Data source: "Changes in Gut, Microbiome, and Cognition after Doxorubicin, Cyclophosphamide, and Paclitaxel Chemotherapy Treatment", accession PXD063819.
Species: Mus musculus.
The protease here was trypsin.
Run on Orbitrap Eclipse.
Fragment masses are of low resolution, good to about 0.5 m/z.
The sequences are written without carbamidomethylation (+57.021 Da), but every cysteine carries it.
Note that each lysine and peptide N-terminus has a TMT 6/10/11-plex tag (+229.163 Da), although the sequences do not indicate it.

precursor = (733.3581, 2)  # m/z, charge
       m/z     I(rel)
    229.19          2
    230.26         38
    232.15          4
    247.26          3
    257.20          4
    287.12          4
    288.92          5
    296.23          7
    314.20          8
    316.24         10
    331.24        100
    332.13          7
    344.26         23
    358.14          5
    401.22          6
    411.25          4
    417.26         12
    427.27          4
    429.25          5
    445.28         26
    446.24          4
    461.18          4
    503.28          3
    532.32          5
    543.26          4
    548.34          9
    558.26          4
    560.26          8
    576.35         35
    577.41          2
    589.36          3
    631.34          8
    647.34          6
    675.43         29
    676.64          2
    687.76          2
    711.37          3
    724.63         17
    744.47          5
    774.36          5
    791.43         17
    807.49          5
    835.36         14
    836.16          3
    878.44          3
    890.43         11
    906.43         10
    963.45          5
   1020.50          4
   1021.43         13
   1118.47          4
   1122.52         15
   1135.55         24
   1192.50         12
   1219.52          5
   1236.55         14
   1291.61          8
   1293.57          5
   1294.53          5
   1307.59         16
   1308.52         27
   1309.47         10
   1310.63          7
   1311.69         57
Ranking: {"NTMVCAGGDGVR": "99%"}
Modifications: only the fixed ones
Calculated mass: 1464.7016 Da
Backbone bonds with an ion: 11 of 11
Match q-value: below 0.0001
Precursor neutral mass: 1464.702 Da
Residues the ladder does not order: none
Peak labels:
257.20  y2-NH3
314.20  y3-NH3
316.24  a1
331.24  y3
344.26  b1
417.26  a2
427.27  b2-H2O
429.25  y4-NH3
445.28  b2
503.28  y5
543.26  y6-NH3
548.34  a3
558.26  b3-H2O
560.26  y6
576.35  b3
577.41  b3+i
631.34  y7
647.34  a4
675.43  b4
724.63  p-H2O^2
774.36  y8-NH3
791.43  y8
807.49  a5
835.36  b5
878.44  a6
890.43  y9
906.43  b6
963.45  b7
1020.50  b8
1021.43  y10
1118.47  b9-NH3
1122.52  y11
1135.55  b9
1192.50  b10
1291.61  b11